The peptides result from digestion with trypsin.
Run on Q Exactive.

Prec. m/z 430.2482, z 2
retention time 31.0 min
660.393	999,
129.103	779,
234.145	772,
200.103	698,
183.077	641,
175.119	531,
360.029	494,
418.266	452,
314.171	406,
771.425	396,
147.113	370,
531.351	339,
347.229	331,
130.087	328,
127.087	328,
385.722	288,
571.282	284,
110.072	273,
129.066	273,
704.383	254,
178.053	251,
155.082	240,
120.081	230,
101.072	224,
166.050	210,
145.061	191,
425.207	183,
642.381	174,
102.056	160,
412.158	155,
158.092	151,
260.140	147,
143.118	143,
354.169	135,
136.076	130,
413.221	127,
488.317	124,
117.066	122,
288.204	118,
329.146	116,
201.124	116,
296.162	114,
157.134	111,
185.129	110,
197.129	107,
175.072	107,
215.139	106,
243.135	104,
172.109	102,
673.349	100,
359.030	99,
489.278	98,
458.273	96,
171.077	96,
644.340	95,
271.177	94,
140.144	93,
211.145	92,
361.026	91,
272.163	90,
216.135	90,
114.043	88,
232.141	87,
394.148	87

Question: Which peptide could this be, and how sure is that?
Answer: AQEIAISK
Assignment confidence: very strong, 99%

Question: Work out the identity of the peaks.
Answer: 147.11 y1; 234.15 y2; 347.23 y3; 418.27 y4; 531.35 y5; 660.39 y6; 200.10 b2; 329.15 b3; 129.10 y1-H2O; 130.09 y1-NH3; 216.14 y2-H2O; 201.12 y4-NH3^2+; 642.38 y6-H2O; 771.43 y7-NH3; 385.72 y7-H2O^2+; 183.08 b2-NH3; 425.21 b4-NH3; 172.11 a2; 157.13 internal-IA-CO; 185.13 internal-IA; 215.14 internal-EI-CO; 243.14 internal-EI; 272.16 internal-AIS; 296.16 internal-EIA-H2O; 314.17 internal-EIA; 101.07 imm. Q; 102.06 imm. E